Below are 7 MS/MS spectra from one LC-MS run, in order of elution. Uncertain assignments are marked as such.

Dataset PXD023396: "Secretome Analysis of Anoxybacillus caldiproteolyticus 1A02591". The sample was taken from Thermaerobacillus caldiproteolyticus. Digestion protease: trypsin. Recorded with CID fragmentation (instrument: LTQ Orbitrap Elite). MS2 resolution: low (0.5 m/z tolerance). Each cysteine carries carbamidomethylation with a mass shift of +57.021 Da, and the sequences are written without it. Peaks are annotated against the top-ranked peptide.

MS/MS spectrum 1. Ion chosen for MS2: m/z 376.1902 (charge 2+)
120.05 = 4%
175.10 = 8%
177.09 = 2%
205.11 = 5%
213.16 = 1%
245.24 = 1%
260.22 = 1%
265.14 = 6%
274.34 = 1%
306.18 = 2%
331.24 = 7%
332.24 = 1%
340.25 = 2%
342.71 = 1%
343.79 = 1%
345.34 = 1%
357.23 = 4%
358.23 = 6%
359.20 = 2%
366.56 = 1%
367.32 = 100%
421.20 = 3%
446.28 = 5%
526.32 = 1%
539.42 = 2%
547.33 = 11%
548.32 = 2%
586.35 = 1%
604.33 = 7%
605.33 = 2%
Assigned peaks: 175.10: y1 +R, 331.24: y3 +GV, 446.28: y4 +D, 547.33: y5 +T, 604.33: y6 +G, 205.11: b2 +FG, 306.18: b3 +T, 421.20: b4 +D, 265.14: y5-H2O^2, 367.32: precursor-H2O^2, 548.32: y5 iso1, 605.33: y6 iso1
Top hit: FGTDGVR
Chance of being right: 99%
Chemical formula: C32H50N10O11 | Observed mass: 750.366 Da | Termini: one end was not made by the enzyme

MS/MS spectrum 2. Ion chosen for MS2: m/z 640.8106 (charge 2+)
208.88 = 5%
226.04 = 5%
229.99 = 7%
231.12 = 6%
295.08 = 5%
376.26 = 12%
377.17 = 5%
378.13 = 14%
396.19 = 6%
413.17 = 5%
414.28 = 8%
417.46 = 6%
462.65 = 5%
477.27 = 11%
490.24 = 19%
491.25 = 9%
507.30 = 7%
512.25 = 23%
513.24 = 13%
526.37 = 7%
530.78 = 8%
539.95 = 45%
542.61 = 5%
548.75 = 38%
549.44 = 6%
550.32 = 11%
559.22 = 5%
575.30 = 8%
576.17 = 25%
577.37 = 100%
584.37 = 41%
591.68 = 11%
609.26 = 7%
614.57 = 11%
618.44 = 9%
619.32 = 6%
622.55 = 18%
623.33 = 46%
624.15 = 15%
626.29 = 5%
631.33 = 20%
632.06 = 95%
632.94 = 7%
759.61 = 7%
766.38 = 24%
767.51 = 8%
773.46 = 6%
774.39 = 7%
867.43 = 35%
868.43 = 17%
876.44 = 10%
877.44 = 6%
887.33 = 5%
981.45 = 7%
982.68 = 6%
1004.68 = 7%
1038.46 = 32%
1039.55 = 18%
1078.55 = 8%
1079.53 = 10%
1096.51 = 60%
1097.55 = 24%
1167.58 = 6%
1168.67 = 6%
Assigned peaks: 376.26: y3 +TQK, 490.24: y4 +N, 766.38: y6 +EF, 867.43: y7 +T, 981.45: y8 +N, 1096.51: y9 +N[Deamidated], 548.75: y9^2, 1167.58: y10 +A, 584.37: y10^2, 414.28: b4, 1078.55: y9-H2O, 1079.53: y9-NH3, 539.95: y9-H2O^2, 575.30: y10-H2O^2, 396.19: b4-H2O, 626.29: b6-H2O, 773.46: b7-H2O, 774.39: b7-NH3, 887.33: b8-H2O, 632.06: precursor-H2O^2, 767.51: y6 iso1, 868.43: y7 iso1, 1097.55: y9 iso1
Top hit: IAN[Deamidated]NTEFNTQK
Chance of being right: 80%
Runners-up: IANN[Deamidated]TEFNTQK (20%)
The fragments leave the site open.
Observed mass: 1279.607 Da

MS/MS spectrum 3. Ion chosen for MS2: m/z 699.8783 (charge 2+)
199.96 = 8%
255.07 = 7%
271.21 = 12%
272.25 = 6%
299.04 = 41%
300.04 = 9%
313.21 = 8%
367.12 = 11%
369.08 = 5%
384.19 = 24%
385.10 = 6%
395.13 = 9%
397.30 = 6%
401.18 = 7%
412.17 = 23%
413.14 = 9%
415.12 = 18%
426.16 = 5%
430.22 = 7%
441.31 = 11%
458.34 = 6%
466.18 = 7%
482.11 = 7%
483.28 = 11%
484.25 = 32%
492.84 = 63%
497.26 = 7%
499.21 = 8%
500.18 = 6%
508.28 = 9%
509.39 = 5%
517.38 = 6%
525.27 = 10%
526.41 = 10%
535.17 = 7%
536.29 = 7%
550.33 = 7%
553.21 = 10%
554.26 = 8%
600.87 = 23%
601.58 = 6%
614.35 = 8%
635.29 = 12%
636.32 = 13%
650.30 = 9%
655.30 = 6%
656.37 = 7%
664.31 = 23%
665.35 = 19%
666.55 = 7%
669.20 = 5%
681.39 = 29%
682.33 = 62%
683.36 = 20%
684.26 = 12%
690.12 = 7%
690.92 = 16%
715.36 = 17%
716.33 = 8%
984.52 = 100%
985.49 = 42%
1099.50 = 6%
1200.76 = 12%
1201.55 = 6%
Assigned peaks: 517.38: y4, 614.35: y5 +P, 715.36: y6 +T, 984.52: y9 +PGD, 492.84: y9^2, 1099.50: y10 +D, 550.33: y10^2, 600.87: y11^2 +T, 650.30: y12^2 +V, 415.12: b4, 499.21: y4-H2O, 397.30: b4-H2O, 484.25: a5, 656.37: a7, 690.92: precursor-H2O^2, 716.33: y6 iso1, 985.49: y9 iso1
Top hit: VVTDPGDTPLEKK
Chance of being right: 99%
Chemical formula: C61H103N15O22 | Observed mass: 1397.742 Da | Termini: one end was not made by the enzyme

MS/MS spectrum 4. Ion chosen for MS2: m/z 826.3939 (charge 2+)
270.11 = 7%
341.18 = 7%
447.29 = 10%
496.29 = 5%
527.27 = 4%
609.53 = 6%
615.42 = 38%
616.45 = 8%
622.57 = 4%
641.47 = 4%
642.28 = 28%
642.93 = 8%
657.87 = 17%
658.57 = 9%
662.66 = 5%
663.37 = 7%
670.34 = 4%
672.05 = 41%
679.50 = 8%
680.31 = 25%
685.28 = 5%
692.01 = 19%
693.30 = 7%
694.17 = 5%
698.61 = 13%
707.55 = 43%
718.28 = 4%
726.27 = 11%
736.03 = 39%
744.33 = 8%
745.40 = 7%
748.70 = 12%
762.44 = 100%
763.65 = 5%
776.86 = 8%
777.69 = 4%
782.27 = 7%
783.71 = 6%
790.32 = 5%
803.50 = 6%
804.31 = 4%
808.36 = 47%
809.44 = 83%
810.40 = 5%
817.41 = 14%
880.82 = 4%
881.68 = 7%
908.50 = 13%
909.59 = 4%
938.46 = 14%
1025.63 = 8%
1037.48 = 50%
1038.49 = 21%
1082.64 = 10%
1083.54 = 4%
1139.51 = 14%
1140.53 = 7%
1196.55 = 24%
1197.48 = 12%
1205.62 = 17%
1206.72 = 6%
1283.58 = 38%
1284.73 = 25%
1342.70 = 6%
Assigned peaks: 447.29: y4, 615.42: y6 +PA, 744.33: y7 +E, 938.46: y9 +GH, 1025.63: y10 +S, 1082.64: y11 +G, 1139.51: y12 +G, 1196.55: y13 +G, 1283.58: y14 +S, 642.28: y14^2, 692.01: y15^2 +V, 748.70: y16^2 +L, 776.86: y17^2 +G, 270.11: b3 +VGL, 908.50: b11, 1037.48: b12 +E, 1205.62: b14 +PA, 1342.70: b15 +H, 672.05: b15^2, 707.55: b16^2 +A, 736.03: b17^2 +G, 726.27: y7-H2O, 496.29: b6-NH3, 817.41: precursor-H2O^2, 616.45: y6 iso1, 909.59: b11 iso1, 1038.49: b12 iso1, 1083.54: y11 iso1, 1140.53: y12 iso1, 1197.48: y13 iso1, 1206.72: b14 iso1, 1284.73: y14 iso1
Top hit: VGLVSGGGSGHEPAHAGY
Chance of being right: 99%
Chemical formula: C71H106N22O24 | Observed mass: 1650.773 Da | Termini: one end was not made by the enzyme

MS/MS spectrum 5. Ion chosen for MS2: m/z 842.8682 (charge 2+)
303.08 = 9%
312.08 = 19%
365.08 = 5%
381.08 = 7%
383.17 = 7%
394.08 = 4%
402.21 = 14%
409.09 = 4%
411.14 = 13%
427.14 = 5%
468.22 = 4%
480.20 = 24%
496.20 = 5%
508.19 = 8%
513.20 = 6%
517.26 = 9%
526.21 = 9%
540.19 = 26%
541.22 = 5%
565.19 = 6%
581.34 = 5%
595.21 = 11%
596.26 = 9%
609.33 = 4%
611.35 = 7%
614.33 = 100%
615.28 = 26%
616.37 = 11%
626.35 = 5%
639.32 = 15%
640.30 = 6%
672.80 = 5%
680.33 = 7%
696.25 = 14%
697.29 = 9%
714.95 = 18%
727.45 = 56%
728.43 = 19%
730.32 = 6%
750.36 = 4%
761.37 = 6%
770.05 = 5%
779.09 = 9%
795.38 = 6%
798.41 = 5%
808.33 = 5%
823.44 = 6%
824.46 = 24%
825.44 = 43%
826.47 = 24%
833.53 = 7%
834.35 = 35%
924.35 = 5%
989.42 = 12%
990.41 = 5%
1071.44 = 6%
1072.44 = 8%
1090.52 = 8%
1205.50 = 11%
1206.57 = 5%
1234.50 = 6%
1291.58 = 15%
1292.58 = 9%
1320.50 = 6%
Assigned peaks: 365.08: y3 +MSK, 480.20: y4 +D, 595.21: y5 +N[Deamidated], 696.25: y6 +T, 795.38: y7 +V, 924.35: y8 +E, 1071.44: y9 +F, 1234.50: y10 +Y, 1291.58: y11 +G, 714.95: y12^2 +H, 750.36: y13^2 +A, 779.09: y14^2 +G, 394.08: b5, 614.33: b7 +GY, 761.37: b8 +F, 989.42: b10 +EV, 1090.52: b11 +T, 1205.50: b12 +N[Deamidated], 1320.50: b13 +D, 1072.44: b11-H2O, 615.28: b7 iso1, 697.29: y6 iso1, 990.41: b10 iso1, 1206.57: b12 iso1, 1292.58: y11 iso1
Top hit: GAGAHGYFEVTN[Deamidated]DMSK
Chance of being right: 99%
Chemical formula: C72H105N19O26S | Observed mass: 1683.722 Da

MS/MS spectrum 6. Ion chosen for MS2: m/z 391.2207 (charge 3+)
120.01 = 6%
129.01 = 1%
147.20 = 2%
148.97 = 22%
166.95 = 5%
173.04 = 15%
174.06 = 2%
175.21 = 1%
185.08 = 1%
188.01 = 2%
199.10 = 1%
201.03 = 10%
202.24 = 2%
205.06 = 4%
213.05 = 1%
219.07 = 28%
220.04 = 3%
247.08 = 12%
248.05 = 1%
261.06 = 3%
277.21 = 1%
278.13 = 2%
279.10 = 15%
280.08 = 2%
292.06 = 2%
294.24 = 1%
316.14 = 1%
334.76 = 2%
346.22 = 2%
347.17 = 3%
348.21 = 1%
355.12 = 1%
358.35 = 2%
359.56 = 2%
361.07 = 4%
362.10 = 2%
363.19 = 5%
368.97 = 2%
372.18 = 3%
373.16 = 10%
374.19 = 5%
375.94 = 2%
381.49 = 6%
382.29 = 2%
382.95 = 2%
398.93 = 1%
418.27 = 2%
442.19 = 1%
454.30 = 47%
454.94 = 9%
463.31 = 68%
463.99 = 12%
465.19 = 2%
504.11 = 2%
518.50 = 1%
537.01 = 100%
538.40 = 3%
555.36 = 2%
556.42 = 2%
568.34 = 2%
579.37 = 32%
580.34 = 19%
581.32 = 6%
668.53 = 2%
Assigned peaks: 347.17: y3 +SLK, 555.36: y5 +HA, 278.13: y5^2, 463.31: y8^2 +EQL, 537.01: y9^2 +F, 247.08: b2 +VF, 454.30: y8-H2O^2, 219.07: a2, 120.01: imm(F)
Top hit: VFEQLHASLK
Chance of being right: 99%
Chemical formula: C54H86N14O15 | Observed mass: 1170.640 Da | Termini: one end was not made by the enzyme

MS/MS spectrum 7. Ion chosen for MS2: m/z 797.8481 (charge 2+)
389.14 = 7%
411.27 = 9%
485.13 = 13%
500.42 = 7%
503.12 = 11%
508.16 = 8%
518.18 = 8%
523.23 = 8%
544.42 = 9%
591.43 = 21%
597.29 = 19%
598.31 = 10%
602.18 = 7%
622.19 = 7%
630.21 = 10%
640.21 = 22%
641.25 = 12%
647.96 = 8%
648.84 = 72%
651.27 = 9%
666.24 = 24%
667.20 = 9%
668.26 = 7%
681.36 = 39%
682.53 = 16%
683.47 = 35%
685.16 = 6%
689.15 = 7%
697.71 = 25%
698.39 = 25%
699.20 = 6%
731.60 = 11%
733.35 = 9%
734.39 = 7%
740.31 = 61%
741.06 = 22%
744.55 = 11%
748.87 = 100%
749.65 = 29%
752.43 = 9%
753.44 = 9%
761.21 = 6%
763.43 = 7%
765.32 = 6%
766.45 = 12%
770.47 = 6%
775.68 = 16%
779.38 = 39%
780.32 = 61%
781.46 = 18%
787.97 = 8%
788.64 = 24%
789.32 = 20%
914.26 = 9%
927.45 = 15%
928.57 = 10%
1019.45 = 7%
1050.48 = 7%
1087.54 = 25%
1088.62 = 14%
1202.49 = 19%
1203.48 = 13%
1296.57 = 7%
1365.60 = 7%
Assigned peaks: 389.14: y3 +NKK, 518.18: y4 +E, 681.36: y5 +Y, 780.32: y6 +V, 927.45: y7 +F, 1087.54: y8 +C, 544.42: y8^2, 1202.49: y9 +D, 1365.60: y10 +Y, 683.47: y10^2, 740.31: y11^2 +N, 508.16: b4, 914.26: b7 +CFV, 763.43: y6-NH3, 651.27: b5-NH3, 640.21: a5, 788.64: precursor-H2O^2, 682.53: y5 iso1, 781.46: y6 iso1, 928.57: y7 iso1, 1088.62: y8 iso1, 1203.48: y9 iso1
Top hit: N[Deamidated]NYDCFVYENKK
Chance of being right: 65%
Runners-up: NN[Deamidated]YDCFVYENKK (30%)
The fragments leave the site open.
Observed mass: 1593.682 Da